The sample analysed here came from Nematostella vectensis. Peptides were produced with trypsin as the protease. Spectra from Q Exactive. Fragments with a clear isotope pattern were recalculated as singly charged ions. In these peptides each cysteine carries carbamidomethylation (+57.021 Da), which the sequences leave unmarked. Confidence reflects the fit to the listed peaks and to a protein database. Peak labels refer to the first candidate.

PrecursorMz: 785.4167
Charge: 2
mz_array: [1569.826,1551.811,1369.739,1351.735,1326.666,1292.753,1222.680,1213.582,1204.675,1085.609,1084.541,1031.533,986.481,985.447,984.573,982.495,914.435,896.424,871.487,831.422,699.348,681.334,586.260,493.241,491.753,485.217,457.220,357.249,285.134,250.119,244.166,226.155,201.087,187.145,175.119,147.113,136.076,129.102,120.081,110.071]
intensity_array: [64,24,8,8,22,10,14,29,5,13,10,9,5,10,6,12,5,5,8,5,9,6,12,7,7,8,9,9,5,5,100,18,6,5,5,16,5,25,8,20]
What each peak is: H immonium 110.071; F immonium 120.081; y1-H2O 129.102; y1 147.113; b2 201.087; y2-H2O 226.155; y2 244.166; int FH 285.134; y3 357.249; a4 457.220; b4 485.217; b9²⁺ 493.241; b5 586.260; b6-H2O 681.334; b6 699.348; y8 871.487; b8-H2O 896.424; b8 914.435; y9 984.573; b10 1084.541; y10 1085.609; y11-H2O 1204.675; b11 1213.582; y11 1222.680; b12 1326.666; y12-H2O 1351.735; y12 1369.739; parent 1569.826
ID: AEFHTLSQAVEIPK
ID confidence: 99%
Modifications: none; Molecular formula: C71H112N18O22; Mass error: -0.6 ppm; Explained intensity: 81%; Bonds covered: 11 of 13; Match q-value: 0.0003; Source protein: Non-canonical purine NTP phosphatase/PRRC1 domain-containing protein (NEMVEDRAFT_v1g112761, A7SBY1); Location: 139-152; Order not fixed by the main ion series: A1-E2, S7-Q8